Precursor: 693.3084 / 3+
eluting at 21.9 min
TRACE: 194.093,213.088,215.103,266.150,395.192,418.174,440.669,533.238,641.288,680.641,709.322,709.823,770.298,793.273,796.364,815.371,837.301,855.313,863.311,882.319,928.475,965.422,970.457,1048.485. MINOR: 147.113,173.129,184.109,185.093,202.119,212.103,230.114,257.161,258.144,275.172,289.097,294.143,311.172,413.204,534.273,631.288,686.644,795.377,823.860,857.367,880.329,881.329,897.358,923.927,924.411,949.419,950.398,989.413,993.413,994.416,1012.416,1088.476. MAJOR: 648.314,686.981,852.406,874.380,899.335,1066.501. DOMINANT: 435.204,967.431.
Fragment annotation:
y8: 967.431
y3: 435.204
y7: 852.406
y5: 648.314
b9: 899.335
y9: 1066.501
b2-H2O: 212.103
b9-H2O: 881.329
y4: 534.273
b2: 230.114
y6: 795.377
y2: 275.172
y2-NH3: 258.144
y8-NH3: 950.398
a2: 202.119
b3-H2O: 311.172
y5-NH3: 631.288
b10: 1012.416
b10-H2O: 994.416
y1: 147.113
internal-C(+57.02)Q: 289.097
y2-H2O: 257.161
b4-NH3: 413.204
y8-H2O: 949.419
internal-VD: 215.103
b2-NH3: 213.088
y9-H2O: 1048.485
y3-NH3: 418.174
b8: 770.298
Possible sequences:
1. QTVTGGDSEIVDGFNVC(+57.02)QK + an aluminium ion in place of three protons (+23.958 Da) (site open) (prob. 0.90)

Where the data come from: Material from Homo sapiens was analysed. The sample: material: cell-derived xenograft tumor; extract: HA-agarose immunoprecipitate, tryptic digest. The peptides come from proteins digested with trypsin. For these measurements the instrument was Q Exactive HF and fragmentation was done by HCD.